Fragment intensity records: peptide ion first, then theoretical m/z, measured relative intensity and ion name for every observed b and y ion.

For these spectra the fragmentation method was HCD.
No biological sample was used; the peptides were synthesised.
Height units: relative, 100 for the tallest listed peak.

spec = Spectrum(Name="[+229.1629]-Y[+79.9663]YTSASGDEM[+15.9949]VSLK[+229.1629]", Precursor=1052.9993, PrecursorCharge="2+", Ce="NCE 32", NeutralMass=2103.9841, mz_values=[376.276,473.200,489.360,576.392,636.263,675.460,737.311,822.496,824.343,895.380,951.538,982.412,1123.587,1154.460,1210.619,1281.656,1283.503,1368.688,1529.607,1632.799], intensity_values=[100,49,32,68,23,24,16,8,14,27,23,9,9,52,14,7,23,11,7,6], annotation=["y1","b1","y2","y3","b2","y4","b3","y5","b4","b5","y6","b6","y8","b8","y9","y10","b9","y11","b11","y13"])

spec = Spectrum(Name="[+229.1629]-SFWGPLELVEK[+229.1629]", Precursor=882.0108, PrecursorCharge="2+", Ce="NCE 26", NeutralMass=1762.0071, mz_values=[317.202,376.276,464.271,505.318,650.350,707.371,717.471,1046.551,1056.650,1113.672,1159.635,1258.703,1299.751,1387.746,1446.819], intensity_values=[21,25,51,17,85,51,25,23,45,100,19,21,48,45,16], annotation=["b1","y1","b2","y2","b3","b4","y4","b7","y7","y8","b8","b9","y9","b10","y10"])

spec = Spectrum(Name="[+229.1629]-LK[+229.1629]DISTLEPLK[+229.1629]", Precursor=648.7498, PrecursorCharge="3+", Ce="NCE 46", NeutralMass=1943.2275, mz_values=[293.710,343.254,350.760,376.276,408.273,464.815,489.360,508.331,558.855,586.413,615.397,679.918,700.512,715.455,815.539,828.539,928.623,929.587,1015.655,1016.619,1116.703,1229.787], intensity_values=[2,10,4,53,100,12,24,25,13,54,4,3,3,7,21,2,4,2,5,4,3,1], annotation=["y3 2+","b1","b2 2+","y1","b3 2+","b4 2+","y2","b5 2+","b6 2+","y3","b7 2+","b8 2+","b2","y4","b3","y5","b4","y6","b5","y7","b6","b7"])

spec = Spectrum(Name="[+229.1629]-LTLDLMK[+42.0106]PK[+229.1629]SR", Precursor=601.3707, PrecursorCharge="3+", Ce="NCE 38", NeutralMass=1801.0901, mz_values=[175.119,262.151,343.254,358.734,443.787,444.302,509.307,557.386,565.849,623.363,672.413,679.905,716.462,730.429,785.497,814.497,886.567,916.538,1017.608,1086.643,1130.692,1245.719], intensity_values=[20,4,28,17,7,22,6,9,100,5,89,6,33,16,26,11,7,13,5,5,3,5], annotation=["y1","y2","b1","y4 2+","y5 2+","b2","y6 2+","b3","y7 2+","y8 2+","b4","y9 2+","y4","y10 2+","b5","b10 2+","y5","b6","y6","b7","y7","y8"])

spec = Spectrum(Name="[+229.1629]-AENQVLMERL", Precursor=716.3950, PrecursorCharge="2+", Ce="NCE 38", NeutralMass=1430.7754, mz_values=[132.102,288.203,301.207,417.246,430.250,544.293,548.286,661.370,672.351,760.439,771.420,884.504,888.497,1002.540,1015.544,1131.583,1144.587], intensity_values=[9,49,46,8,43,24,17,16,100,12,92,60,6,21,14,21,23], annotation=["y1","y2","b1","y3","b2","b3","y4","y5","b4","y6","b5","b6","y7","y8","b7","y9","b8"])

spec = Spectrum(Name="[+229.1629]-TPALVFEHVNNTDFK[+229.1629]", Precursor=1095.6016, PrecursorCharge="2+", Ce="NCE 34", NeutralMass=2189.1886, mz_values=[331.218,376.276,499.308,523.344,602.320,612.392,638.371,711.460,739.419,740.375,789.909,834.433,846.451,853.462,858.529,930.496,967.505,987.571,1066.573,1124.630,1203.632,1223.699,1332.675,1451.784,1479.743,1578.811,1667.859,1691.895,1859.985], intensity_values=[89,29,30,100,6,52,18,50,16,7,3,6,2,15,22,50,54,32,33,26,38,14,17,3,26,10,12,2,11], annotation=["b1","y1","b3","y2","y8 2+","b4","y3","b5","y4","y10 2+","y11 2+","b13 2+","y12 2+","y5","b6","y14 2+","y6","b7","y7","b8","y8","b9","y9","b11","y10","y11","b13","y12","y14"])

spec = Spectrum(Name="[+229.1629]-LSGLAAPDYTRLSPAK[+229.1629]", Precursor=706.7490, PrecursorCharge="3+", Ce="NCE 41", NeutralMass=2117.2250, mz_values=[272.686,316.202,343.254,376.276,430.286,447.313,450.795,487.308,501.319,544.366,582.851,600.392,631.398,640.364,671.429,687.883,688.890,724.409,742.466,744.482,759.927,787.941,816.470,836.467,844.980,871.986,888.496,900.583,954.546,1117.609,1164.694,1218.657,1279.721,1376.774,1447.811,1518.848,1775.985], intensity_values=[11,2,57,50,28,20,4,50,6,92,91,76,60,2,100,9,20,10,85,33,10,3,2,1,8,2,22,2,37,4,7,5,2,17,7,6,1], annotation=["y3 2+","y4 2+","b1","y1","b2","y2","y6 2+","b3","y7 2+","y3","y8 2+","b4","y4","y9 2+","b5","b11 2+","y10 2+","y11 2+","b6","y5","y12 2+","b13 2+","y13 2+","b14 2+","y14 2+","b15 2+","y15 2+","y6","b8","b9","y8","b10","y9","y10","y11","y12","y15"])

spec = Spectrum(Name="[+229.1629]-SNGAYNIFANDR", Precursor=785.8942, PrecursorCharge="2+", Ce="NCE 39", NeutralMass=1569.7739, mz_values=[175.119,317.202,404.189,431.245,488.267,559.304,622.294,722.367,735.378,836.410,849.421,949.494,1096.562,1140.543,1254.586,1396.669], intensity_values=[100,21,11,13,16,47,16,34,8,87,11,42,16,11,18,26], annotation=["y1","b1","y3","b2","b3","b4","y5","b5","y6","b6","y7","b7","b8","y10","y11","b11"])